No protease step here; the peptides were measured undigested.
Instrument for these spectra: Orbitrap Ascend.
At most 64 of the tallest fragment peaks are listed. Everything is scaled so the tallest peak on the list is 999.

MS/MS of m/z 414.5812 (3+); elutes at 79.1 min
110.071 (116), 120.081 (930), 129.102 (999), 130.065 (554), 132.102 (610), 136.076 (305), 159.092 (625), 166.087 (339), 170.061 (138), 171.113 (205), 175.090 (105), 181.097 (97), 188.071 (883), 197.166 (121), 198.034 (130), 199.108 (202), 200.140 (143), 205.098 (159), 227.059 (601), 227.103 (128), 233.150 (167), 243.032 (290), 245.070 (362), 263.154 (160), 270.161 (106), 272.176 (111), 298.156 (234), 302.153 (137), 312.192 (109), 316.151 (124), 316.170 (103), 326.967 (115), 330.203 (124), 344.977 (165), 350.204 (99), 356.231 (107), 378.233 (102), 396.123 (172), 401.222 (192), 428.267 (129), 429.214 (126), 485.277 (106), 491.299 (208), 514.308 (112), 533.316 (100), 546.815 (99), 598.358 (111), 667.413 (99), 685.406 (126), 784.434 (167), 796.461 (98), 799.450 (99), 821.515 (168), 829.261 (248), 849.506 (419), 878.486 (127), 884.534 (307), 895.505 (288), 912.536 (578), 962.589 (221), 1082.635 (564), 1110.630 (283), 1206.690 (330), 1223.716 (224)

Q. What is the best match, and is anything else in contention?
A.
1. KWLEKNLPTL 99%

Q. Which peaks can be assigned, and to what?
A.
y1+ 132.10
W immonium 159.09
y2+ 233.15
b2-NH3+ 298.16
y3-H2O+ 312.19
y3+ 330.20
int. KNL 356.23
b3+ 428.27
int. WLE 429.21
b9-H2O++ 546.82
y6-H2O+ 667.41
b5+ 685.41
y7-H2O+ 796.46
b6+ 799.45
a7+ 884.53
b7-NH3+ 895.51
b7+ 912.54
a9+ 1082.64
b9+ 1110.63

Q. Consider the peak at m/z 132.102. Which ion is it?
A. m/z 132.102 is due to y1+, that is, the last residue (L), charge 1+.